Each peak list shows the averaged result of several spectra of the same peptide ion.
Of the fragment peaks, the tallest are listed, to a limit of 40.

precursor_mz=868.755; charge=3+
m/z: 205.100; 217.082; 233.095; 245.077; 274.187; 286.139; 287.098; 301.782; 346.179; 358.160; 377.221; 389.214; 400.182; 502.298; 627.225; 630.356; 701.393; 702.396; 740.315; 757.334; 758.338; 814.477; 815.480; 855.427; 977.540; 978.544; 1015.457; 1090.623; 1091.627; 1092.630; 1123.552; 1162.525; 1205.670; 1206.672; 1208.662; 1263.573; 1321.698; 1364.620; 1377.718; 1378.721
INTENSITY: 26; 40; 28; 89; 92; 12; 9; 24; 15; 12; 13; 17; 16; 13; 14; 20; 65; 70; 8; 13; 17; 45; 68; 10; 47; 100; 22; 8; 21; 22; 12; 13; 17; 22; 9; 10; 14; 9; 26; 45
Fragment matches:
205.100	a2+
233.095	b2+
346.179	b3+
377.221	y3+
855.427	y7+
1015.457	y8+
1123.552	b11-H2O+
1162.525	y9+
1263.573	y10+
1364.620	y11+
Candidates:
1. TMLVSTHNLGSVTTFC[Carbamidomethyl]DYTVMVK (fairly confident)
Molecular formula: C113H182N28O36S3 | Residues the ladder does not order: T1-M2, V4-V12, D17-V20, M21-K23

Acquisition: The sample was obtained from Escherichia coli. Peptides were fragmented with HCD.